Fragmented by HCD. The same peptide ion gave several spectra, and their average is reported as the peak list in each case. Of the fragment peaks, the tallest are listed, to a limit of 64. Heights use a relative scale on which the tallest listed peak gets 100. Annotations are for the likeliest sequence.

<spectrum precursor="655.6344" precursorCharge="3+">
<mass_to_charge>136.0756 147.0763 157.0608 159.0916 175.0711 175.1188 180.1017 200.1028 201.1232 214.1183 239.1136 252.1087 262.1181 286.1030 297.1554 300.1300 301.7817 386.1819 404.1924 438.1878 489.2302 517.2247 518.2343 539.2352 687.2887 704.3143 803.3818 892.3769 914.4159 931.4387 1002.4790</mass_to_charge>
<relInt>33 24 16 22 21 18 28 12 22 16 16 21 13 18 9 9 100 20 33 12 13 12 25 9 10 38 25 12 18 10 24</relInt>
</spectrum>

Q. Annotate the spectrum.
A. y_5 704.31; y_3 404.19; y_6 803.38; y_4 518.23; y_8 1002.48; a_2 147.08; immonium W 159.09; b_2 175.07; internal NH 252.11; y_3-H2O 386.18; y_7-NH3 914.42; b_3-H2O 286.10; internal GGV 214.12; b_2-H2O 157.06; internal HT 239.11; internal FN 262.12; a_6 489.23; internal AQ 200.10; b_6 517.22; b_9 892.38; internal WNH 438.19; y_7 931.44; y_5-NH3 687.29; internal WNHT 539.24; internal NNA 300.13

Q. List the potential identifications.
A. SSEGGVFNNAAQVWNHTF (prob. 0.99)